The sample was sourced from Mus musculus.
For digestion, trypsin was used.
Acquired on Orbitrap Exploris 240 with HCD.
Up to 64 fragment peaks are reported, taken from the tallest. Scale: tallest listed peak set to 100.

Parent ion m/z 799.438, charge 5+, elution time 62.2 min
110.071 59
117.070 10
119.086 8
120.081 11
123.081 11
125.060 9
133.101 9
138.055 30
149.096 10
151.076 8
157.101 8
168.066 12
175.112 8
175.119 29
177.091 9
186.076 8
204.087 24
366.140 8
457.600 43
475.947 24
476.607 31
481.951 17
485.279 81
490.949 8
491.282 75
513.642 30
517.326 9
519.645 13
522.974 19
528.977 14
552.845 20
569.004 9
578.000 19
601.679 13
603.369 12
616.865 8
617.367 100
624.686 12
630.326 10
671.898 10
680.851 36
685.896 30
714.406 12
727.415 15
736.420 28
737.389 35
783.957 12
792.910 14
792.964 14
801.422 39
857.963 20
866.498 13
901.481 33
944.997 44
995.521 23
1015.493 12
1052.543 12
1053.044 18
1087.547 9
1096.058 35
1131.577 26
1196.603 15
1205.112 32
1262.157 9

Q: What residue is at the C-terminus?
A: R, that is, arginine.

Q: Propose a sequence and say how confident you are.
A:
* (tmt)-LDK(tmt)FAAEHTIFASNTSSLQITNIANATTRQDR | very strong

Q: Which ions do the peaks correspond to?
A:
H immonium	110.071
F immonium	120.081
y1	175.119
b8+++	457.600
b9+++	491.282
b5++	517.326
b10+++	528.977
b6++	552.845
b11+++	578.000
b12+++	601.679
b7++	617.367
y11++	630.326
y12++	680.851
b8++	685.896
b9-H2O++	727.415
b9++	736.420
y13++	737.389
b10-H2O++	783.957
y14-NH3++	792.910
b10++	792.964
y14++	801.422
y15++	857.963
b11++	866.498
y16++	901.481
y17++	944.997
y18++	995.521
y9-NH3	1015.493
y19++	1052.543
y19++ M+1	1053.044
y20-NH3++	1087.547
y20++	1096.058
y21++	1131.577
y22-NH3++	1196.603
y22++	1205.112

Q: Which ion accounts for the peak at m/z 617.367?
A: The peak at m/z 617.367 comes from b7++, that is, the first 7 residues (LDKFAAE), charge 2+.

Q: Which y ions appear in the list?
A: y1, y11, y12, y13, y14, y15, y16, y17, y18, y19, y20, y21 and y22.